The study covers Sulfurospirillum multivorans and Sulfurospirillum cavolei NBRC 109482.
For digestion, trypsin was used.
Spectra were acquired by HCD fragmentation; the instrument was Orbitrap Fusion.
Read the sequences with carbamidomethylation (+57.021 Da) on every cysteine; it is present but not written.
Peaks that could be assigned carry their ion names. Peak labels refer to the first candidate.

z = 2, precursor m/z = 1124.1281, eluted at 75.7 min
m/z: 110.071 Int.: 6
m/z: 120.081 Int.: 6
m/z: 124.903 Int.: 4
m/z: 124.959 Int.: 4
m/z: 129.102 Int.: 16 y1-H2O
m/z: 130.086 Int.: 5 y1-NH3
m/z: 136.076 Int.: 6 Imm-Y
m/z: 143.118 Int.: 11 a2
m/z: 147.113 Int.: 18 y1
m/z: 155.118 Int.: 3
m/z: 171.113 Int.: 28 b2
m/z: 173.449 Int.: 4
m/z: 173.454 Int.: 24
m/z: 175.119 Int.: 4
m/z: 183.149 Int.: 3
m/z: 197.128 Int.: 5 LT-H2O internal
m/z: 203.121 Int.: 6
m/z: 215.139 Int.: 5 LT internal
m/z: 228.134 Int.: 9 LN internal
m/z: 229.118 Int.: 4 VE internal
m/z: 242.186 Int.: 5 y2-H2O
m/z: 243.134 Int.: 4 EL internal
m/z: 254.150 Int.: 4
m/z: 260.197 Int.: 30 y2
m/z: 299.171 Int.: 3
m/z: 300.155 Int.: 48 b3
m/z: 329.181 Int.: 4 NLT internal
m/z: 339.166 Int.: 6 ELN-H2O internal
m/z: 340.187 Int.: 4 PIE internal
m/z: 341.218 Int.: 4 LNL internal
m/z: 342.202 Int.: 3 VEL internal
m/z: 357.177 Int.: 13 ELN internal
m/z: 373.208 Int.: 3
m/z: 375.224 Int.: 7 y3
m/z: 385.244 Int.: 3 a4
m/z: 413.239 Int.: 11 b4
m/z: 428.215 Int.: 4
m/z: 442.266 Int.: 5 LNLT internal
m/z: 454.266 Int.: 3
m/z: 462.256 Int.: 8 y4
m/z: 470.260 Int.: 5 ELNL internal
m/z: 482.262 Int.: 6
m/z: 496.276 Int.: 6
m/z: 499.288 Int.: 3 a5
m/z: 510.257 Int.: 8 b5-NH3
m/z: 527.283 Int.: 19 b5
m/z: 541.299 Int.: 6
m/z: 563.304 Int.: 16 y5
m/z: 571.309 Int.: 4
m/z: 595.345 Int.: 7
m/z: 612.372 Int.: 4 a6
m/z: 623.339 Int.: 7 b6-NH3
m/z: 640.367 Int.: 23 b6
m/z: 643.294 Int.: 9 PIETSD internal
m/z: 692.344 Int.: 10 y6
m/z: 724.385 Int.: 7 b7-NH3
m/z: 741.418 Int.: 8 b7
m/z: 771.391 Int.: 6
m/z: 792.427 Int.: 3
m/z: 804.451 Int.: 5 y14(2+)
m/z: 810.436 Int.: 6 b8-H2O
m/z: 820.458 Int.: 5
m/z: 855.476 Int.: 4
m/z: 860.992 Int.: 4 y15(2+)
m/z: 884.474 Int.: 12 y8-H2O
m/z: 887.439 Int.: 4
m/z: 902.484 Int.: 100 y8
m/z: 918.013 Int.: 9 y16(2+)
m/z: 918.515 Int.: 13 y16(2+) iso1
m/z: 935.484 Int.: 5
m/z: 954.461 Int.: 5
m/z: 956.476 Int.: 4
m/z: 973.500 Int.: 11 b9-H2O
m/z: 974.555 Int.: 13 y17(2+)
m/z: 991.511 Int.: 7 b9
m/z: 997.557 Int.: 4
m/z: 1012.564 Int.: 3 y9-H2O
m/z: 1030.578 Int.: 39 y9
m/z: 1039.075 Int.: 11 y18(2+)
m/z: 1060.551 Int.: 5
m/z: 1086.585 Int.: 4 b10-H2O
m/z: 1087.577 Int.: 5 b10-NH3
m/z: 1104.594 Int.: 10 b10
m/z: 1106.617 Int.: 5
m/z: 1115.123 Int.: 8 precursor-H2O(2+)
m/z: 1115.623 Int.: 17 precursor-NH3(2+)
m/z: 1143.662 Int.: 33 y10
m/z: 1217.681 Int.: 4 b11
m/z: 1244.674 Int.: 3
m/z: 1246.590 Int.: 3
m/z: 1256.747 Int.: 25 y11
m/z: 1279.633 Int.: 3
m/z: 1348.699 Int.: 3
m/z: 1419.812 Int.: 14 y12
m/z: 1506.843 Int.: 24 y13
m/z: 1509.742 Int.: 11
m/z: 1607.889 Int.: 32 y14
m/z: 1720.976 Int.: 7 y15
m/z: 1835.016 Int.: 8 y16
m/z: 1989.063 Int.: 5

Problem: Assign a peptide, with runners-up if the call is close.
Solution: AVELNLTSYILKPIETSDLK
P(correct): 99%
Alternative assignments: n/a

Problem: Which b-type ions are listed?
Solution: b2, b3, b4, b5, b6, b7, b9, b10 and b11.

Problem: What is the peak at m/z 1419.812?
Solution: The peak at m/z 1419.812 is the ion y12, which here means the last 12 residues (YILKPIETSDLK), charge 1+.

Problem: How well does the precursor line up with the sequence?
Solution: By calculation the m/z is 1124.1278, which means an error of +0.3 ppm.

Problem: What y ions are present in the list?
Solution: y1, y2, y3, y4, y5, y6, y8, y9, y10, y11, y12, y13, y14, y15, y16, y17 and y18.